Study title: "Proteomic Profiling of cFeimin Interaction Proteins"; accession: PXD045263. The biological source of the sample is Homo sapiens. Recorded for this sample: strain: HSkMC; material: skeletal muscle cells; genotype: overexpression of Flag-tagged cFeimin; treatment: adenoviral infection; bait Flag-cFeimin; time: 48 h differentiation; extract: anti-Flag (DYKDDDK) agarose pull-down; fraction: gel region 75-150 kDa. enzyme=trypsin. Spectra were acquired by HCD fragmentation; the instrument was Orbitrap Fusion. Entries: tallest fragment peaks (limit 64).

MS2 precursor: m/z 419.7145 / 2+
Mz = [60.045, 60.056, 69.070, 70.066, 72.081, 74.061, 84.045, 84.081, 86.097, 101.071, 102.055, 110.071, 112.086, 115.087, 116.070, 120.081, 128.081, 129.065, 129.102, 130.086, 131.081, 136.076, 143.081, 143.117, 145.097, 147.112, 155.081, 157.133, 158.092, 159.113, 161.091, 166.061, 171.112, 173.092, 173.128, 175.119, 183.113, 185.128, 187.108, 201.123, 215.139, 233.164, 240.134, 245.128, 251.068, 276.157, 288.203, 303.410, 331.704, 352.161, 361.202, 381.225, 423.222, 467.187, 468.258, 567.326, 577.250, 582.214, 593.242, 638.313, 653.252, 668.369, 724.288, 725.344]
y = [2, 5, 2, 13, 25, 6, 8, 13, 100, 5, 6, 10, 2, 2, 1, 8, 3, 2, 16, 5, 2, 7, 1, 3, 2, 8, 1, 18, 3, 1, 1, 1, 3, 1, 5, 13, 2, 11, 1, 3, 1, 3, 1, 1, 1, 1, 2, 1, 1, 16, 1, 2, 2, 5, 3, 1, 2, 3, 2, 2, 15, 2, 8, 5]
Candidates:
1. ISSQFEK: probable, 90%
Elemental formula: C37H59N9O13
Theoretical neutral mass: 837.4232 Da
Share of listed intensity explained: 47%
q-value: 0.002
From protein: DNA-directed RNA polymerase III subunit RPC2 (POLR3B, Q9NW08)
Stretches of unproven order: S3-Q4
Interpreted peaks: {"Imm-L/I": 86.097, "y1-H2O": 129.102, "Imm-K-NH3": 84.081, "Imm-F": 120.081, "y1": 147.112, "Imm-E-H2O": 84.045, "Imm-E": 102.055, "a2": 173.128, "y1-NH3": 130.086, "Imm-Q": 101.071, "y6": 725.344, "b2": 201.123, "y5": 638.313, "Imm-S": 60.045, "b2-H2O": 183.113, "y3": 423.222, "y2": 276.157}